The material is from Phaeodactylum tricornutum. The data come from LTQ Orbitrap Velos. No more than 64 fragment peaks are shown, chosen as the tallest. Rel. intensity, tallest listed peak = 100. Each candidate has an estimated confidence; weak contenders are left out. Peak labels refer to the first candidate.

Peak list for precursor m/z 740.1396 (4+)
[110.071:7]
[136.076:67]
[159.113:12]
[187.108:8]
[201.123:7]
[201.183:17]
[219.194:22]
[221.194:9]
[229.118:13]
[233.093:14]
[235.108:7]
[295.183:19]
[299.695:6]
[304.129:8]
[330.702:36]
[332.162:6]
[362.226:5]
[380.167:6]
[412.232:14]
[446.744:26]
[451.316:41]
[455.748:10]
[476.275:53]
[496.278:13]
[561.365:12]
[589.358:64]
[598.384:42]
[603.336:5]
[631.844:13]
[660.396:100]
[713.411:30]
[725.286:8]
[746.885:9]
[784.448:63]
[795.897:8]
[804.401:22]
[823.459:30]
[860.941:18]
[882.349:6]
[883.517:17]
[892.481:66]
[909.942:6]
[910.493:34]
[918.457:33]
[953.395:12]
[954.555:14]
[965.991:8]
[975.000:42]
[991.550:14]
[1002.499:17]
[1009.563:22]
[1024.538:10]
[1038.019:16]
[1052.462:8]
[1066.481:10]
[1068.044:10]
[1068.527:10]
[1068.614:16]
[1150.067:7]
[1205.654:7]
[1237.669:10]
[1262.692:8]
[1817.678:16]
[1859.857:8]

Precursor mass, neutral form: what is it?
First m/z − 1.00728, then × 4: 2956.529 Da.

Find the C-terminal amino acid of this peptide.
Lysine (K)

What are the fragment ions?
[(110.071, "immonium H"), (136.076, "immonium Y"), (159.113, "int(SV-CO)"), (187.108, "int(SV)"), (201.123, "int(LD-CO)"), (229.118, "int(LD)"), (235.108, "int(AY)"), (299.695, "y2++"), (380.167, "int(GHNA)"), (451.316, "y1"), (476.275, "b2"), (561.365, "a3"), (589.358, "b3"), (598.384, "y2"), (603.336, "y8++"), (631.844, "y9++"), (660.396, "b4"), (713.411, "y3"), (746.885, "y11++"), (784.448, "y4"), (795.897, "y12-NH3++"), (804.401, "y12++"), (823.459, "b5"), (860.941, "y13++"), (883.517, "y5"), (892.481, "b6-H2O"), (909.942, "y14-NH3++"), (910.493, "b6"), (918.457, "y14++"), (954.555, "y6"), (965.991, "y15-H2O++"), (975.000, "y15++"), (991.550, "b7-H2O"), (1002.499, "b16++"), (1009.563, "b7"), (1024.538, "y16++"), (1038.019, "b17++"), (1068.044, "y17++"), (1205.654, "y8"), (1237.669, "b9")]

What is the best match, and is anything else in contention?
[+304.2054]-GNIAYSVLDIDTEGHNAVADFK[+304.2054]
Match probability: 99%

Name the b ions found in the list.
b2, b3, b4, b5, b6, b7, b9, b16 and b17.

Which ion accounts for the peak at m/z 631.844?
It is y9++ at m/z 631.844: the last 9 residues (GHNAVADFK), charge 2+.

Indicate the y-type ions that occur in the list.
y1, y2, y3, y4, y5, y6, y8, y9, y11, y12, y13, y14, y15, y16 and y17.